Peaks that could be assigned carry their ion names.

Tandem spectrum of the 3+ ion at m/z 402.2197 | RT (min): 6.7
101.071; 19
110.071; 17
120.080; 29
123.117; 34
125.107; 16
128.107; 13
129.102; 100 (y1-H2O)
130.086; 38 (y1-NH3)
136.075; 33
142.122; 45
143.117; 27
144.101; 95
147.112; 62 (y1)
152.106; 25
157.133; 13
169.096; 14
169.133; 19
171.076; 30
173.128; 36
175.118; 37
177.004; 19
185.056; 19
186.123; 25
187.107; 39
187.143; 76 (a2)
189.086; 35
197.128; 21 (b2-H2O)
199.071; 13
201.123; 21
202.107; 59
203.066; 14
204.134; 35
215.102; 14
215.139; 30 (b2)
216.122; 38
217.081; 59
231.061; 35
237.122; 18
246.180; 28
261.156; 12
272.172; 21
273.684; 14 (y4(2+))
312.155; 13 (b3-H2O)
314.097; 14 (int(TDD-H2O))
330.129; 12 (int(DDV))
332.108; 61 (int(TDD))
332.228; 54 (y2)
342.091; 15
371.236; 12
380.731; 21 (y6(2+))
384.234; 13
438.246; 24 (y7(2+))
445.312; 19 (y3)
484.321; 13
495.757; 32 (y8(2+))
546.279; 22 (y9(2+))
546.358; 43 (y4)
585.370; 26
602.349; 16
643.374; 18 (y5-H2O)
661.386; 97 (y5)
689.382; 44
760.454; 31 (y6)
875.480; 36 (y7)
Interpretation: LTDDVDTLK(cam)K [75%]

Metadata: Species in the dataset: Dictyostelium discoideum and Salmonella enterica subsp. enterica serovar Typhimurium str. 14028S. Proteins were cut into peptides with trypsin. The fragmentation method was HCD, and the measurements were made on Q Exactive.